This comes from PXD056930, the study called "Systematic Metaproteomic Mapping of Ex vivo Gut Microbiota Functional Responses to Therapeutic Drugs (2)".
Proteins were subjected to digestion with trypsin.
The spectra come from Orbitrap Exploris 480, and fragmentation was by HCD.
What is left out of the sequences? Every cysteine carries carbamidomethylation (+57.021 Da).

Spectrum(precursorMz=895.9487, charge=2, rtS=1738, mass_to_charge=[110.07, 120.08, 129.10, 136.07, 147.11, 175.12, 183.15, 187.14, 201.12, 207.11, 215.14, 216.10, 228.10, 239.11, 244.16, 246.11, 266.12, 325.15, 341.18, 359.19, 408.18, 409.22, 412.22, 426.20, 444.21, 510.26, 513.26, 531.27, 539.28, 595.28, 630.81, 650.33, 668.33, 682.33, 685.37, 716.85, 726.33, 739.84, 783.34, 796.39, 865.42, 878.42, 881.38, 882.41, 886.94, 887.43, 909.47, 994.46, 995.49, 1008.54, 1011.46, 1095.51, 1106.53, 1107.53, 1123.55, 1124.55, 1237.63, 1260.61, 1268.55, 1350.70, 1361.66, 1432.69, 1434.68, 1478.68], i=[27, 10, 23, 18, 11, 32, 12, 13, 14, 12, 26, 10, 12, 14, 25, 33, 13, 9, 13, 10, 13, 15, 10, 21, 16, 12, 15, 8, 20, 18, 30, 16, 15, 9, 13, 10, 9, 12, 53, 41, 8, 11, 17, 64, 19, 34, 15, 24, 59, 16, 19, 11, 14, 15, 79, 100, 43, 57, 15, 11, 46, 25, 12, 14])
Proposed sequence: SGTLATHQIVGMGEAYR [high]
Calculated monoisotopic mass: 1789.8781 Da | Share of listed intensity explained: 69% | Backbone bonds with an ion: 11 of 16 | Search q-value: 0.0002 | Precursor neutral mass: 1789.883 Da
Interpreted peaks: 110.07 = immonium H; 136.07 = immonium Y; 175.12 = y1; 187.14 = internal TL-CO; 215.14 = internal TL; 228.10 = b3-H2O; 239.11 = internal TH; 246.11 = b3; 266.12 = internal HQ; 341.18 = b4-H2O; 359.19 = b4; 409.22 = y3; 412.22 = b5-H2O; 513.26 = b6-H2O; 531.27 = b6; 595.28 = y5; 630.81 = y11++; 650.33 = b7-H2O; 668.33 = b7; 716.85 = y13++; 783.34 = y7; 796.39 = b8; 882.41 = y8; 886.94 = precursor-H2O++; 887.43 = precursor-NH3++; 909.47 = b9; 995.49 = y9; 1008.54 = b10; 1106.53 = y10-NH3; 1107.53 = y10-NH3 isotope; 1123.55 = y10; 1124.55 = y10 isotope; 1260.61 = y11; 1361.66 = y12; 1432.69 = y13